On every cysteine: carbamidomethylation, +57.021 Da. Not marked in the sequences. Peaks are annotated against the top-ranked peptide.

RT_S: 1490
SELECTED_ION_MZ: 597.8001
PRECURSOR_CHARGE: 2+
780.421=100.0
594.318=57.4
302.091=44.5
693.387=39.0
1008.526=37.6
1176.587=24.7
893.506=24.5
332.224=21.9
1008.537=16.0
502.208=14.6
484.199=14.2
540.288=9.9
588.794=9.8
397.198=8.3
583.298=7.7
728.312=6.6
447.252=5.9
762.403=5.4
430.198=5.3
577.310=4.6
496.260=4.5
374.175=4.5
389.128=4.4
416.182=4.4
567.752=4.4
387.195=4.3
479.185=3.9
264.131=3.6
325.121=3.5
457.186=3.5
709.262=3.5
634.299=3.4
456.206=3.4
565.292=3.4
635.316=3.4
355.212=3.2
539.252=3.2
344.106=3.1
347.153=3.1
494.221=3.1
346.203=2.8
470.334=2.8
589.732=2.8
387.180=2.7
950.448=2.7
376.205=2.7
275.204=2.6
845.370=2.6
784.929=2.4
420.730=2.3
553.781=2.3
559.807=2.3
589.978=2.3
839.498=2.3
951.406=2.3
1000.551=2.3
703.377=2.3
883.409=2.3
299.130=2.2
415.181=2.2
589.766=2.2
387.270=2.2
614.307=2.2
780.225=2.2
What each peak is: 275.204 -> y2 | 332.224 -> y3 | 447.252 -> y4 | 594.318 -> y5 | 693.387 -> y6 | 780.421 -> y7 | 893.506 -> y8 | 1008.537 -> y9 | 540.288 -> y10²⁺ | 302.091 -> b3 | 415.181 -> b4 | 502.208 -> b5 | 762.403 -> y7-H2O | 496.260 -> y9-NH3²⁺ | 484.199 -> b5-H2O | 845.370 -> b8-H2O | 588.794 -> parent-H2O²⁺
Candidate: DADLSVFDGKK
Estimated confidence: confident, 99%
Other contenders: nothing close
Modifications: none | Chemical formula: C52H83N13O19 | Calculated monoisotopic mass: 1193.5928 Da | Precursor error: -6.0 ppm | Cleavages seen: 9 of 10 | Measured neutral mass: 1193.586 Da | Residues the ladder does not order: none

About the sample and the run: Proteins were subjected to digestion with trypsin.